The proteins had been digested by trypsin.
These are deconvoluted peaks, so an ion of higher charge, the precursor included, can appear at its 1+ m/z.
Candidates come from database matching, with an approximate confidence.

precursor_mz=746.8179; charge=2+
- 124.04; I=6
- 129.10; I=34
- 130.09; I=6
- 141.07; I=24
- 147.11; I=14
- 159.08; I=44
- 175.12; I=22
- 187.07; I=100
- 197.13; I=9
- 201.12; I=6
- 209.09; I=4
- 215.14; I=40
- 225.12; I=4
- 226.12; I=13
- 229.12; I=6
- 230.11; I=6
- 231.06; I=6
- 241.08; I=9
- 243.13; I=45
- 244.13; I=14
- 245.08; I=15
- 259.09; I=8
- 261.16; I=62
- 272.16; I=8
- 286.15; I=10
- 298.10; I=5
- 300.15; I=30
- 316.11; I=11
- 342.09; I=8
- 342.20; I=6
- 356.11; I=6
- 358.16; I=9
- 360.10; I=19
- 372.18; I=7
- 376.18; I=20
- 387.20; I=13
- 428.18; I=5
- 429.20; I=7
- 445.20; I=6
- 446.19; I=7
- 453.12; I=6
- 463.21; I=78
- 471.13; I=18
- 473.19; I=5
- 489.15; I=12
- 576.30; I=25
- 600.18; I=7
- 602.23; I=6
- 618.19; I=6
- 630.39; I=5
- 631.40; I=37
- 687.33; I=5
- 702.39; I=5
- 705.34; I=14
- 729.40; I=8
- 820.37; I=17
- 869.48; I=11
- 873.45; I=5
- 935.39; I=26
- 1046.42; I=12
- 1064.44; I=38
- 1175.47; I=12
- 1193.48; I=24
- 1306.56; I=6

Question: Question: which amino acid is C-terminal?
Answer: Lysine, symbol K.

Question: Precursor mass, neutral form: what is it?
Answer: 1491.621 Da; that is (m/z − 1.00728) times 2.

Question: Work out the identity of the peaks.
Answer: 147.11 y1 +K, 261.16 y2 +N, 376.18 y3 +D, 463.21 y4 +S, 576.30 y5 +I, 705.34 y6 +E, 820.37 y7 +D, 935.39 y8 +D, 1064.44 y9 +E, 1193.48 y10 +E, 1306.56 y11 +L, 187.07 b2 +GE, 300.15 b3 +L, 429.20 b4 +E, 129.10 y1-H2O, 130.09 y1-NH3, 244.13 y2-NH3, 445.20 y4-H2O, 446.19 y4-NH3, 687.33 y6-H2O, 1046.42 y9-H2O, 1175.47 y10-H2O, 159.08 a2, 272.16 a3, 201.12 IS internal, 215.14 EL-CO internal, 225.12 EL-H2O internal, 231.06 DD internal, 241.08 EE-H2O internal, 243.13 EL internal, 245.08 ED internal, 259.09 EE internal, 342.09 EDD-H2O internal, 358.16 DEI internal, 360.10 EDD internal, 372.18 ELE internal, 473.19 DDEI internal, 489.15 EEDD internal

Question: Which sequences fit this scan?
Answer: GELEEDDEISDNK (confidence 99%)